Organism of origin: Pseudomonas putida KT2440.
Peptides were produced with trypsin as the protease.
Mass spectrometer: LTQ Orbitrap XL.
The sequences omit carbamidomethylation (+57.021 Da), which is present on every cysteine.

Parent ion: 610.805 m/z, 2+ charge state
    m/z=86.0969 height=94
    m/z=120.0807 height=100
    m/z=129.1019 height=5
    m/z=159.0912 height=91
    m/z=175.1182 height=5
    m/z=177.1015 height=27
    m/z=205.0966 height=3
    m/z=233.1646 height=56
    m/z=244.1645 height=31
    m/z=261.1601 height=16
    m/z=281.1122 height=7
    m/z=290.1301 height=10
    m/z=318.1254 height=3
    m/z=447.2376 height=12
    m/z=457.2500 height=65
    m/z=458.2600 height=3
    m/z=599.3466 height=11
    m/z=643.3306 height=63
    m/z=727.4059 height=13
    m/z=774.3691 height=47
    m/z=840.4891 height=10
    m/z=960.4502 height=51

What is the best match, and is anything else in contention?
FLWMWPNAR (0.99)

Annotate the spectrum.
120.08 → immonium F
86.10 → immonium L/I
159.09 → immonium W
457.25 → y4
643.33 → y5
233.16 → a2
960.45 → y7
774.37 → y6
261.16 → b2
447.24 → b3
290.13 → internal WM-28
175.12 → y1
318.13 → internal WM

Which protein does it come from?
Methylcrotonyl-CoA carboxylase biotin-containing subunit beta (mccB, Q88FM4), residues 433 to 441.

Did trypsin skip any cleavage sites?
Missed cleavages: none.

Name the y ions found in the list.
y1, y4, y5, y6 and y7.

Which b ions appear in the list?
b2 and b3.